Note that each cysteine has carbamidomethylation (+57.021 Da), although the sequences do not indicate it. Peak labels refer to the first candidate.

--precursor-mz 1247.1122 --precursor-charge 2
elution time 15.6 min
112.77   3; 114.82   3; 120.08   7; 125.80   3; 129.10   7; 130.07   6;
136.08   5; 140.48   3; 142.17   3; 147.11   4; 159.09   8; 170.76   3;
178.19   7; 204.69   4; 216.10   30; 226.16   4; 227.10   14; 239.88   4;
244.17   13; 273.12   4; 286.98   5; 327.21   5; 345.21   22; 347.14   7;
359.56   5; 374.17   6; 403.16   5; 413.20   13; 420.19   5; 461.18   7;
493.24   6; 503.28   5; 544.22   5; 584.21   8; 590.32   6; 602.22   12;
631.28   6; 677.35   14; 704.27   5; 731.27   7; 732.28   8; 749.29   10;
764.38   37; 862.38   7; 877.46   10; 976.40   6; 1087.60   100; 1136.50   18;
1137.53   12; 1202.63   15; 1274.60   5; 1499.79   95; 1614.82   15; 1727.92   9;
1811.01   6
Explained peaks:
120.08 imm. F
129.10 y(1)-H2O
147.11 y(1)
216.10 b(2)
273.12 int. NTG
327.21 y(3)-H2O
345.21 y(3)
347.14 b(3)
413.20 int. LDPS
461.18 b(4)
503.28 y(5)
544.22 b(5)-H2O
590.32 y(6)
602.22 b(6)-NH3
677.35 y(7)
749.29 b(7)-NH3
764.38 y(8)
862.38 b(8)-NH3
877.46 y(9)
976.40 b(9)-H2O
1087.60 y(11)
1202.63 y(12)
1499.79 y(15)
1614.82 y(16)
1727.92 y(17)
Top hit: TNMNTGFLDPSLDPLLSSSSAPTK
ID confidence: confident, 98%
Theoretical neutral mass: 2492.2105 Da | Precursor mass error: -0.2 ppm | Intensity explained: 70% | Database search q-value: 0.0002 | Residues whose order the peaks leave open: T1-N2, T5-F7, P10-L12, P14-L15, S20-A21, P22-T23

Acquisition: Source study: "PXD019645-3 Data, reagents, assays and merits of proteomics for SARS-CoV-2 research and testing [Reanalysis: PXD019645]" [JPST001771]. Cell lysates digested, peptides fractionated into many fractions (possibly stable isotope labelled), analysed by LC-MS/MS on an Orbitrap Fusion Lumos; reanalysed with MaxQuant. Protein cleavage by trypsin. The instrument in this experiment was Orbitrap Fusion Lumos.